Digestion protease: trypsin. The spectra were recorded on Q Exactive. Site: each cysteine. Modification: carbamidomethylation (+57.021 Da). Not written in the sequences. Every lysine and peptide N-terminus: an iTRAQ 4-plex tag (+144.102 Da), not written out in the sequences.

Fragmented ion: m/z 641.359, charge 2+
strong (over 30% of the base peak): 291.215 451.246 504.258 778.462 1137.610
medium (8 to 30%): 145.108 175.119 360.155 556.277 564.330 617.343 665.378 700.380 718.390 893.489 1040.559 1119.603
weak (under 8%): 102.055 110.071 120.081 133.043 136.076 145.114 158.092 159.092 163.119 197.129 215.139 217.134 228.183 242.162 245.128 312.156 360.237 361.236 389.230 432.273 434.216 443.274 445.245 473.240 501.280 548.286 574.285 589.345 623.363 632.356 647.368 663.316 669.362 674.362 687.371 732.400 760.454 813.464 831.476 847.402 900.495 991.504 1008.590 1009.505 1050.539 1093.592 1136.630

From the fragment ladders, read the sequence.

With m/z 641.359 and charge 2+, the precursor has a neutral mass of 1280.703 Da.

y series, read from the C-terminus, beginning at water plus a proton (19.018):
y1 291.215: +272.197 = K(+144.10)
y2 451.246: +160.031 = C(+57.02)
y3 564.330: +113.084 = L/I
y4 665.378: +101.048 = T
y5 778.462: +113.084 = L/I
y6 893.489: +115.027 = D
y7 1040.559: +147.070 = F
Beyond the last y ion, up to the whole peptide (MH+): 241.15 = P with the terminal +144.10

b ions, from the N-terminus, starting at a proton (1.007):
b1 242.162: +241.155 = P with the terminal +144.10
b2 389.230: +147.068 = F
b3 504.258: +115.028 = D
b4 617.343: +113.085 = L/I
b5 718.390: +101.047 = T
b6 831.476: +113.086 = L/I
b7 991.504: +160.028 = C(+57.02)
Last b ion to whole peptide (MH+, less water): 272.20 = K(+144.10)

The peptide PFDLTLCK is the match, with a theoretical mass of 1280.704 Da. Telling L from I takes more than these masses.

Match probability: 0.99
Ion assignments: 120.08 is immonium F | 133.04 is immonium C(cam) | 145.11 is whole tag | 197.13 is LT-18 internal | 215.14 is LT internal | 242.16 is b1 | 291.22 is y1 | 361.24 is a2 | 389.23 is b2 | 434.22 is y2-17 | 451.25 is y2 | 504.26 is b3 | 564.33 is y3 | 589.35 is a4 | 617.34 is b4 | 632.36 is precursor-18^2 | 647.37 is y4-18 | 665.38 is y4 | 700.38 is b5-18 | 718.39 is b5 | 760.45 is y5-18 | 778.46 is y5 | 813.46 is b6-18 | 831.48 is b6 | 893.49 is y6 | 991.50 is b7 | 1040.56 is y7